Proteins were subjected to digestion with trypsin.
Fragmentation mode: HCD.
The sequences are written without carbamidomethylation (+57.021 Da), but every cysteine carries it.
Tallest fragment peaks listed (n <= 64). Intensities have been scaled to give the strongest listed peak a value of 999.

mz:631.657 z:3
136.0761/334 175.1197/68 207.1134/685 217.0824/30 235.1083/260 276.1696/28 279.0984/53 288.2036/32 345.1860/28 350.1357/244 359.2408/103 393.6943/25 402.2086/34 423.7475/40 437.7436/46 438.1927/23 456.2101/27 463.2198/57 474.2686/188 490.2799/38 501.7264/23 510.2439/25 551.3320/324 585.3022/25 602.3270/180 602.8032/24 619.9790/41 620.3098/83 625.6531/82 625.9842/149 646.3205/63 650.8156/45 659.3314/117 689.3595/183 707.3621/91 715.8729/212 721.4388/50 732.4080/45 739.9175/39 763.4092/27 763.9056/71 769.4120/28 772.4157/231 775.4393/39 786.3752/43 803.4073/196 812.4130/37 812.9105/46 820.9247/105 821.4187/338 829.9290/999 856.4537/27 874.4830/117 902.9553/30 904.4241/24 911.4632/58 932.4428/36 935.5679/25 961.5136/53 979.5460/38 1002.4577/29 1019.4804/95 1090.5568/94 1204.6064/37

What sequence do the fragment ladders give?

Given a precursor m/z of 631.657 and a charge of 3+, the neutral mass equals 1891.949 Da.

y ions: C-terminus first, starting mass water plus a proton (19.018):
y1 175.1197: +156.1019 = R
y2 288.2036: +113.0839 = L/I
y3 359.2408: +71.0372 = A
y4 474.2686: +115.0278 = D
y5 602.3270: +128.0584 = Q
y6 689.3595: +87.0325 = S
y7 803.4073: +114.0478 = N
y8 932.4428: +129.0355 = E
y9 1019.4804: +87.0376 = S
From: last y ion; to: whole peptide (MH+); difference: 873.48 = an unresolved gap

b series from the N-terminal end, starting value H+ (1.007):
b2 235.1083: +234.1010 = a gap (could be A + Y, or F + S, or H + P, in either order)
b3 350.1357: +115.0274 = D
b4 463.2198: +113.0841 = L/I
b6 732.4080: +269.1882 = a gap (could be L/I + R, in either order)
b8 874.4830: +142.0750 = maybe A + A
b9 961.5136: +87.0306 = S
b10 1090.5568: +129.0432 = E
b11 1204.6064: +114.0496 = N

So far the sequence reads [234.1010]DL[269.1882][142.0750]SENSQDALR, with masses in place of the unread parts. I and L are not distinguished.

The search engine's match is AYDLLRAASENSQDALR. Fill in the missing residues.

234.1010 = AY (calculated 234.100)
269.1882 = LR (calculated 269.185)
142.0750 = AA (calculated 142.074)
Total: 1891.939 Da calculated, 1891.949 Da from the precursor.

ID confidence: secure, 99%
Labelled peaks: y15^2 at 829.9290 | a2 at 207.1134 | y15-17^2 at 821.4187 | imm Y at 136.0761 | b2 at 235.1083 | b3 at 350.1357 | y14^2 at 772.4157 | y13^2 at 715.8729 | y7 at 803.4073 | y4 at 474.2686 | y6 at 689.3595 | y5 at 602.3270 | prec-17^3 at 625.9842 | b8 at 874.4830 | y12^2 at 659.3314 | y15-18^2 at 820.9247 | y3 at 359.2408 | y9 at 1019.4804 | b10 at 1090.5568 | y13-17^2 at 707.3621 | prec-18^3 at 625.6531 | y14-17^2 at 763.9056 | y1 at 175.1197 | b12^2 at 646.3205 | y16^2 at 911.4632 | b4 at 463.2198 | b9 at 961.5136 | int YD at 279.0984 | b8^2 at 437.7436 | y12-17^2 at 650.8156 | b6 at 732.4080 | y7-17 at 786.3752 | b11 at 1204.6064 | y8 at 932.4428 | y7^2 at 402.2086 | y2 at 288.2036 | y16-17^2 at 902.9553 | int SE at 217.0824 | y9-17 at 1002.4577 | y6^2 at 345.1860 | y14-18^2 at 763.4092 | y9^2 at 510.2439 | y5-17 at 585.3022 | y7-17^2 at 393.6943 | b11^2 at 602.8032 | y9-17^2 at 501.7264